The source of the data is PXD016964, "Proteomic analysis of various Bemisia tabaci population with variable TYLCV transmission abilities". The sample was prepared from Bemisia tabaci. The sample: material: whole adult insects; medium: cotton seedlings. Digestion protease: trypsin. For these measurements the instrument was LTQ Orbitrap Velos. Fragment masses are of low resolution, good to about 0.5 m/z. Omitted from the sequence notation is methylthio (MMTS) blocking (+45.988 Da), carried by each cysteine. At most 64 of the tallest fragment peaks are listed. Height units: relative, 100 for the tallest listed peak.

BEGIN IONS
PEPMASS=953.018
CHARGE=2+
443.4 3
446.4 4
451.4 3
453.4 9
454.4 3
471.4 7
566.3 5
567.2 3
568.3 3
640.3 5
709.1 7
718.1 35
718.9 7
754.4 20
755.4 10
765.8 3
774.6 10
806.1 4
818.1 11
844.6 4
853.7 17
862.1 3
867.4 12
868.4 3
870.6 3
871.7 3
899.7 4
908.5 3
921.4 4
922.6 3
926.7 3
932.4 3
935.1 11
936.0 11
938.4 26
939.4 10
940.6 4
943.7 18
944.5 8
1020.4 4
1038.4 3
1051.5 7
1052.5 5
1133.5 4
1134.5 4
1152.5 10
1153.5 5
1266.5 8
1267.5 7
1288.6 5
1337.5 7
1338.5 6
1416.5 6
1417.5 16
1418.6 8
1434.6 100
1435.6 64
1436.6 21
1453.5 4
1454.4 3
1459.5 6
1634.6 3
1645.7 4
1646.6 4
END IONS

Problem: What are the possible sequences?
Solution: AQASLPANTIAINGHGEIK - very strong, 99%

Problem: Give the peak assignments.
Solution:
446.4 y4
453.4 b5-H2O
454.4 b5-H2O M+1
566.3 y5-NH3
640.3 y6
718.1 y14²⁺
754.4 y7
755.4 y7 M+1
774.6 y15²⁺
818.1 y16²⁺
853.7 y17²⁺
867.4 y8
868.4 y8 M+1
921.4 y9-NH3
938.4 y9
939.4 y9 M+1
943.7 parent-H2O²⁺
1020.4 b11-H2O
1038.4 b11
1051.5 y10
1052.5 y10 M+1
1133.5 b12-H2O
1152.5 y11
1153.5 y11 M+1
1266.5 y12
1267.5 y12 M+1
1417.5 y14-NH3
1418.6 y14-NH3 M+1
1434.6 y14
1435.6 y14 M+1
1459.5 b15
1645.7 b17
1646.6 b17 M+1

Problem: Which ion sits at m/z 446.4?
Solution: Assignment for m/z 446.4: y4, i.e. the last 4 residues (GEIK), charge 1+.

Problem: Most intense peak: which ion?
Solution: That's y14 at m/z 1434.6, in other words the last 14 residues (PANTIAINGHGEIK), charge 1+.

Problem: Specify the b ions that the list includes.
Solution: b11, b15 and b17.

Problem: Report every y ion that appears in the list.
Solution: y4, y6, y7, y8, y9, y10, y11, y12, y14, y15, y16 and y17.